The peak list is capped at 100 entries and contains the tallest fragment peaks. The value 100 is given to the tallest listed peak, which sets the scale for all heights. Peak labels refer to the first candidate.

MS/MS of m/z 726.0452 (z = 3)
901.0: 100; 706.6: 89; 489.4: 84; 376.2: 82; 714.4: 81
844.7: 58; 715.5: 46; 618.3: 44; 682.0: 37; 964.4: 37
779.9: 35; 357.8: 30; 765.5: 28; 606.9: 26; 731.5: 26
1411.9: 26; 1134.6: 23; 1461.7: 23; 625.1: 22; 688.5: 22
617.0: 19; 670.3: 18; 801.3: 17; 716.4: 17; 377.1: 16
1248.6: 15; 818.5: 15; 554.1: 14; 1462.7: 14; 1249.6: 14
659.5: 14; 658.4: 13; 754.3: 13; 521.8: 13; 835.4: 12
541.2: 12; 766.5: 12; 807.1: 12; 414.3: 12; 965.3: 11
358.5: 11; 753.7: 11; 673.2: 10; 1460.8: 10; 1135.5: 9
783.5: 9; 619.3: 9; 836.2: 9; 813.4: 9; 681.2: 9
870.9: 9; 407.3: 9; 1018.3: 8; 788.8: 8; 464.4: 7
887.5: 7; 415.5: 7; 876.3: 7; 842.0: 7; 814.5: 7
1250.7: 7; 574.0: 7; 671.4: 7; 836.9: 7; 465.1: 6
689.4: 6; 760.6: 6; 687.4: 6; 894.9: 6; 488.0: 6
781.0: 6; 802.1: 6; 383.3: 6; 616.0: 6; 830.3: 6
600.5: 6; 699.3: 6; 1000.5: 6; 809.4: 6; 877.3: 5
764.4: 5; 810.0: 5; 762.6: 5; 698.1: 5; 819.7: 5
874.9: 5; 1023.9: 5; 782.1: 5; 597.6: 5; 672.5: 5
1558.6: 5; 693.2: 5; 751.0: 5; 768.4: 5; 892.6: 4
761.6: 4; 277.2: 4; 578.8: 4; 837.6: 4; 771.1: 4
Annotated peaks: 376.2 is y1, 377.1 is y1 M+1, 383.3 is y4 2+, 489.4 is y2, 521.8 is y6 2+, 541.2 is b5, 606.9 is y8 2+, 618.3 is y3, 619.3 is y3 M+1, 625.1 is b11 2+, 670.3 is b6, 671.4 is b6 M+1, 688.5 is y9 2+, 706.6 is b12 2+, 754.3 is y10 2+, 765.5 is y4, 766.5 is y4 M+1, 779.9 is b13 2+, 801.3 is b7, 802.1 is b7 M+1, 809.4 is y11-H2O 2+, 818.5 is y11 2+, 835.4 is b14-H2O 2+, 844.7 is b14 2+, 874.9 is y12 2+, 901.0 is b15 2+, 964.4 is b8, 965.3 is b8 M+1, 1134.6 is b10, 1135.5 is b10 M+1, 1248.6 is b11, 1249.6 is b11 M+1, 1558.6 is b13
Peptide call: IAQDLEMYGINYFEIK[TMT6plex] [99%]
Modifications: a TMT 6/10/11-plex tag on K16
Bonds covered: 11 of 15
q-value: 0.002
Protein: Ezrin (EZR, P15311)
Precursor neutral mass: 2175.114 Da

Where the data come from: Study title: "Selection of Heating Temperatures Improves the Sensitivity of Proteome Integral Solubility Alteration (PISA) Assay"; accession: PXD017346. Organism(s): Homo sapiens. Conditions of this sample: material: cell line lysate. Digested with trypsin. The peptide ions were fragmented by CID; the mass spectrometer was Orbitrap Fusion. MS2 resolution: low (0.5 m/z tolerance).